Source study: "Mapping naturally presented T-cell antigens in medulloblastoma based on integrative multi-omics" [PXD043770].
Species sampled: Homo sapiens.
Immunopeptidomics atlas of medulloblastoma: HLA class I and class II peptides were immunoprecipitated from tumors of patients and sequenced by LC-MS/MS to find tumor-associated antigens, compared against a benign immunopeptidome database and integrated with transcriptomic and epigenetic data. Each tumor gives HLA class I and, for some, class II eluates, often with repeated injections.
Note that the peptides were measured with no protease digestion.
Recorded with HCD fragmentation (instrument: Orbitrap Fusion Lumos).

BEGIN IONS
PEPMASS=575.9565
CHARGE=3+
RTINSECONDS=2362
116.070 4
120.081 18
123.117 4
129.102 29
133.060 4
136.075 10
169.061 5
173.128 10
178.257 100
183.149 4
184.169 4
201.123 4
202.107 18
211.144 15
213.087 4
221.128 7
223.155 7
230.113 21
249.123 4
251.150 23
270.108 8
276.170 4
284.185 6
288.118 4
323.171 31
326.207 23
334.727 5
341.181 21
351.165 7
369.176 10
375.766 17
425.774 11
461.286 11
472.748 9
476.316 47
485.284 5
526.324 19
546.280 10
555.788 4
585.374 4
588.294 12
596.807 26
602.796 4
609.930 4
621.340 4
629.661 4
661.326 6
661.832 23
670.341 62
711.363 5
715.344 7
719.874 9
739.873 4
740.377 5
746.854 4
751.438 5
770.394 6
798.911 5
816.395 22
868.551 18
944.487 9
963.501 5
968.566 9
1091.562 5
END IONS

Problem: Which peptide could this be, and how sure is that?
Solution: {"EGTVFTFKTNRQSPN": "firm, 99%"}

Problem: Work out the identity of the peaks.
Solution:
y11^2: 670.341
y10^2: 596.807
y11-NH3^2: 661.832
y7: 816.395
y2: 230.113
imm. F: 120.081
y10-NH3^2: 588.294
b4-H2O: 369.176
y9^2: 546.280
y8: 944.487
y12^2: 719.874
y8^2: 472.748
b3-H2O: 270.108
y6: 715.344
y13^2: 770.394
b2-H2O: 169.061
y9: 1091.562
y12-NH3^2: 711.363
b13-H2O^2 iso1: 740.377
y14^2: 798.911
b3: 288.118
y2-NH3: 213.087
b13-H2O^2: 739.873
y1: 133.060

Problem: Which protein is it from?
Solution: Prolyl endopeptidase (PREP, P48147), residues 296 to 310.

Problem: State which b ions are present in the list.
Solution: b3.

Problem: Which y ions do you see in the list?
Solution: y1, y2, y6, y7, y8, y9, y10, y11, y12, y13 and y14.

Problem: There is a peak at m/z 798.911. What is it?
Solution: Peak m/z 798.911 -> y14^2: the last 14 residues (GTVFTFKTNRQSPN), charge 2+.